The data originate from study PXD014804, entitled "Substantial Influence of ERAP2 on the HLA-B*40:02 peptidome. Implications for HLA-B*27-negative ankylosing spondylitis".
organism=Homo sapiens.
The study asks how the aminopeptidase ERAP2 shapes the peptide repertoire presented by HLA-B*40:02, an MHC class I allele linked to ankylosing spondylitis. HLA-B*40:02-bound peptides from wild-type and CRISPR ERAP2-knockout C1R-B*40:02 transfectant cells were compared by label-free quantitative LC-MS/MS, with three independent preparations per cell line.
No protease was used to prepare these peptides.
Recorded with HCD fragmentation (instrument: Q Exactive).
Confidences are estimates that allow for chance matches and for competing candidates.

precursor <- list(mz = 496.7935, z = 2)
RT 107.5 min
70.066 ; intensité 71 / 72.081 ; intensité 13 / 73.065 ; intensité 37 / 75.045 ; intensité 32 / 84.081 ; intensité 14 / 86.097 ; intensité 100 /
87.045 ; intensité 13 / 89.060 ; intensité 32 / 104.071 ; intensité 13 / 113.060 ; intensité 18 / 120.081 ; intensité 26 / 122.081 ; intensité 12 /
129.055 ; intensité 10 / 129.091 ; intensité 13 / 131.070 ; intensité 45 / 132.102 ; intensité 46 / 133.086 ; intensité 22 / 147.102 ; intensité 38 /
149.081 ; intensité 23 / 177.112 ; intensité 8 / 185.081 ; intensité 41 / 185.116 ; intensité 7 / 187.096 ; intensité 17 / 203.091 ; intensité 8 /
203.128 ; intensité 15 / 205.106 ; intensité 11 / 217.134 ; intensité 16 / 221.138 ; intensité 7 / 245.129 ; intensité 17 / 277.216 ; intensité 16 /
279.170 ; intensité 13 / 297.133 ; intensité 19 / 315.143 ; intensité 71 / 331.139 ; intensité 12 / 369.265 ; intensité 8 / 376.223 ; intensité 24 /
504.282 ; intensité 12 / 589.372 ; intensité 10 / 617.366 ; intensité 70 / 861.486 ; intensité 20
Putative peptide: VEKFLPFL, medium / KEFVLPFL, very low
Peak assignments for the leading candidate:
* 132.102 = y1
* 279.170 = y2
* 376.223 = y3
* 504.282 = b4
* 617.366 = b5
* 861.486 = b7
* 589.372 = a5
* 70.066 = imm(P)
* 72.081 = imm(V)
* 84.081 = imm(K-NH3)
* 86.097 = imm(L/I)
* 120.081 = imm(F)